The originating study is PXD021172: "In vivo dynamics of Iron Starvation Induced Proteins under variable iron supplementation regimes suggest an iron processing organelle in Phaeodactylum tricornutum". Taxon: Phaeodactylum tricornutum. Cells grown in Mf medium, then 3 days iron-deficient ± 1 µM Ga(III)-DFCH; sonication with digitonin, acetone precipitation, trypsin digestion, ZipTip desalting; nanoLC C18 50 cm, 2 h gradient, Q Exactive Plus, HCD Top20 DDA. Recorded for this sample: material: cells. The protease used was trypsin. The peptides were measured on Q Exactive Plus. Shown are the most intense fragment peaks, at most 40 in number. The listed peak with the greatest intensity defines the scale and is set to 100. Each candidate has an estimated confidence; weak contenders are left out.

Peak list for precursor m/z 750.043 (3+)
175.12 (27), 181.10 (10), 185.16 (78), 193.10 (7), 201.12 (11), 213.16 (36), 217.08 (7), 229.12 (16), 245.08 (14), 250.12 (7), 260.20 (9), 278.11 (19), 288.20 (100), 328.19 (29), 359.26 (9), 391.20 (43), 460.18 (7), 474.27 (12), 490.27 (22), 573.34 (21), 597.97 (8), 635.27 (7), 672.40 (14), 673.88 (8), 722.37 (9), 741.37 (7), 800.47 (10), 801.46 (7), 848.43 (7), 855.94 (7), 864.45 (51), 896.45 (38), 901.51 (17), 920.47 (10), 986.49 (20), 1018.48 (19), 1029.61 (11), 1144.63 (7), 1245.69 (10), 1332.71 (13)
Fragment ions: [(175.12, "y1"), (288.20, "y2"), (474.27, "y4"), (573.34, "y5"), (672.40, "y6"), (800.47, "y7"), (901.51, "y8"), (1029.61, "y9"), (1144.63, "y10"), (1245.69, "y11"), (1332.71, "y12"), (896.45, "y16 2+"), (1018.48, "y18 2+"), (213.16, "b2"), (328.19, "b3"), (722.37, "y13-NH3 2+"), (864.45, "y16-CH4SO 2+"), (986.49, "y18-CH4SO 2+"), (185.16, "a2"), (201.12, "LD-CO internal"), (217.08, "TD internal"), (229.12, "LD internal"), (245.08, "DE internal"), (460.18, "PSM(ox)Q internal")]
Potential peptides:
1) VLDEPSM(ox)QSTDKTQVVADLR (0.99)
Formula: C93H158N26O36S
Monoisotopic mass: 2247.1053 Da
Share of listed intensity explained: 76%
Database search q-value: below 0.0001
Source protein: phosphogluconate dehydrogenase (NADP(+)-dependent, decarboxylating) (PTTT1_LOCUS6543, A0A8J9RZK2)
Precursor neutral mass: 2247.107 Da
Order not fixed by the main ion series: V1-L2, P5-Q8, A17-D18